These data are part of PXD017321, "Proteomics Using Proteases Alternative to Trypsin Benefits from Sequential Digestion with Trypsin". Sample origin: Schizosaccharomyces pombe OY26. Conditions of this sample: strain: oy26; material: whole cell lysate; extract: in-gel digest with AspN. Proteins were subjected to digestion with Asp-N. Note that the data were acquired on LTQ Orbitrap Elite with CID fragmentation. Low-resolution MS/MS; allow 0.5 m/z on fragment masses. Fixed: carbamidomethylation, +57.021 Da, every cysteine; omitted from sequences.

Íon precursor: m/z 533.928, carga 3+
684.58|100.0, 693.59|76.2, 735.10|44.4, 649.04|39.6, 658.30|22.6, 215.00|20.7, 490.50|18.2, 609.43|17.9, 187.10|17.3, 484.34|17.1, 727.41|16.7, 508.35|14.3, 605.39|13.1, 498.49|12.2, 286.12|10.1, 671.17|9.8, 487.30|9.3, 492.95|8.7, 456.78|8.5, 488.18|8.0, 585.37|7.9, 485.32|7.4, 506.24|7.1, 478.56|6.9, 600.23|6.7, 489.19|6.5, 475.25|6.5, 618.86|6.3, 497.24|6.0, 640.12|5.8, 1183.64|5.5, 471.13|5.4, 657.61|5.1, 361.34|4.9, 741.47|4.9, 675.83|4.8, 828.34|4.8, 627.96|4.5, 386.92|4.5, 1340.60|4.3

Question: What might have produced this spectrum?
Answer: DVAPDWGSYTFTKL [99%]

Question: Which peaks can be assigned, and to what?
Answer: 187.10 a2, 215.00 b2, 286.12 b3, 361.34 y3, 386.92 y6++, 487.30 b9-H2O++, 490.50 y4-H2O, 498.49 b5, 508.35 y4, 609.43 y5, 649.04 y11-H2O++, 658.30 y11++, 671.17 b12++, 684.58 b6 or y12-H2O++, 693.59 y12++, 735.10 b13++, 741.47 b7, 828.34 b8, 1340.60 b12

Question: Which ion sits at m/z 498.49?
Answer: At m/z 498.49: b5, corresponding to the first 5 residues (DVAPD), charge 1+.

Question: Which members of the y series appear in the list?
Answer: y3, y4, y5, y6, y11 and y12.

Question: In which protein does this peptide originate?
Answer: Elongation factor 1-gamma (tef3, P40921), residues 363 to 376.